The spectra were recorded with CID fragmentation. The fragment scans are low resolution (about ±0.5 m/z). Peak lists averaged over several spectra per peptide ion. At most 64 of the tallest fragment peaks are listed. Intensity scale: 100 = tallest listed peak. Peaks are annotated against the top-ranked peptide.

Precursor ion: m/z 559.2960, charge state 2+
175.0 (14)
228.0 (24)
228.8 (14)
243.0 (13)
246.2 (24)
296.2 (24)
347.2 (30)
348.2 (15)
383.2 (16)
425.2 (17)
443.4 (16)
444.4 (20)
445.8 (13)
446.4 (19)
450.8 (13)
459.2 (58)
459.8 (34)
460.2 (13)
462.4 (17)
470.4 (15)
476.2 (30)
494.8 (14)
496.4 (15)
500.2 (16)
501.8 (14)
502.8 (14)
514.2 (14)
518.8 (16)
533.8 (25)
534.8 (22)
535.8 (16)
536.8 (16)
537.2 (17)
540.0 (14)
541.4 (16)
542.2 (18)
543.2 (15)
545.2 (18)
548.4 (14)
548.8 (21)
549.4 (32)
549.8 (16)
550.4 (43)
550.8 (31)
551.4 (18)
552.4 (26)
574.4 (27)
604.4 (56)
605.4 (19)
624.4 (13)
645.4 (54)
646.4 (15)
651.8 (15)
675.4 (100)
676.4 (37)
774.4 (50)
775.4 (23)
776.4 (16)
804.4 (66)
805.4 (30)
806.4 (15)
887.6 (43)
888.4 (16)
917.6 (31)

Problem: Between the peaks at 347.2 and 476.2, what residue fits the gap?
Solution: The match is glutamate (E): gap 129.0, residue mass 129.0.

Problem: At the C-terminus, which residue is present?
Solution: Arginine, written R.

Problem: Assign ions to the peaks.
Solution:
- 246.2: y2 +AR
- 347.2: y3 +T
- 476.2: y4 +E
- 604.4: y5 +Q
- 675.4: y6 +A
- 804.4: y7 +E
- 917.6: y8 +I
- 502.8: y9++ +S
- 443.4: b4
- 296.2: b3-H2O
- 425.2: b4-H2O
- 496.4: b5-H2O
- 624.4: b6-H2O
- 550.4: parent-H2O++
- 605.4: y5 iso1
- 676.4: y6 iso1
- 805.4: y7 iso1

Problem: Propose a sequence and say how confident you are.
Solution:
1. LSIEAQETAR, 99%